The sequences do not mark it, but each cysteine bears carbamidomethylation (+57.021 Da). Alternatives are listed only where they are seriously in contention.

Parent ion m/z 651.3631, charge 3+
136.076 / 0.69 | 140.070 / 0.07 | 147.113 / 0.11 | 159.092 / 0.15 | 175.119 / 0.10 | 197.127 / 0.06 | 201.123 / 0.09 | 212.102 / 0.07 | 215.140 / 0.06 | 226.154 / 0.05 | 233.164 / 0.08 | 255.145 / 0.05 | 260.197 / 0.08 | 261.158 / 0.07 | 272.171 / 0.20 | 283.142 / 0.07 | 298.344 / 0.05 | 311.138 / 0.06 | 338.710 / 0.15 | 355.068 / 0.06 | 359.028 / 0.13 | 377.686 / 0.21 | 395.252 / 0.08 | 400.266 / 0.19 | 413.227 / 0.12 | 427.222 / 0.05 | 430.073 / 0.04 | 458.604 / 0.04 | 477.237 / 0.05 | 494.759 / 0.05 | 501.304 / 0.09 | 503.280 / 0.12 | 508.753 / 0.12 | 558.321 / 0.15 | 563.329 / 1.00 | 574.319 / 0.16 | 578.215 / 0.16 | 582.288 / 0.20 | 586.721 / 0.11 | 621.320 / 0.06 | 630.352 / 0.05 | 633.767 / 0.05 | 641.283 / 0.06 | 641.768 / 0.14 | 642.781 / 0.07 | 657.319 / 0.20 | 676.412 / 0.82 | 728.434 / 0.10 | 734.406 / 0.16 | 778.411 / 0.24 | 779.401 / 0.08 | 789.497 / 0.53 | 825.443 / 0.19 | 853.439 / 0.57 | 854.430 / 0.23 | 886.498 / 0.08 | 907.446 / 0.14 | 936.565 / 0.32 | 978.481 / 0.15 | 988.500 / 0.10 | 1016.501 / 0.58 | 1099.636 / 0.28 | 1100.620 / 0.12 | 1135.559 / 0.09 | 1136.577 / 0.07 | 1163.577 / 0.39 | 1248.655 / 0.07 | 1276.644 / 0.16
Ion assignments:
ion	m/z
y1 +R	175.119
y2 +P	272.171
y3 +K	400.266
y4 +Y	563.329
y5 +L	676.412
y5(2+)	338.710
y6 +L	789.497
y6(2+)	395.252
y7 +F	936.565
y8 +Y	1099.636
b5	657.319
b6(2+) +P	377.686
b7 +V	853.439
b7(2+)	427.222
b8 +Y	1016.501
b8(2+)	508.753
b9 +F	1163.577
b9(2+)	582.288
b10 +L	1276.644
y2-NH3	255.145
a2	215.140
a7	825.443
a10	1248.655
int PV	197.127
int KP	226.154
int FL-CO	233.164
int FL	261.158
int YF-CO	283.142
int YF	311.138
imm(Y)	136.076
Likeliest peptide: IEREEPVYFLLYKPR, probable
Precursor error: +5.5 ppm; Bonds covered: 10 of 14; From protein: Pseudouridine synthase (BATR1942_09460, A0ABN3ZA07); Location: 55-69; Observed mass: 1951.067 Da

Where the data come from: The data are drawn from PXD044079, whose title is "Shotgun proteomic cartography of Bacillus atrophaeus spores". Origin (species): Bacillus atrophaeus ATCC 9372. Shotgun proteomics was used to catalogue the proteome of Bacillus atrophaeus spores, a biological indicator used to test decontamination procedures. Four spore protein samples were analysed. Sample conditions: strain: ATCC 9372; material: spores; extract: SDS-PAGE single band, trypsin digest. Peptides were generated by digestion with trypsin. Acquisition instrument: Q Exactive HF.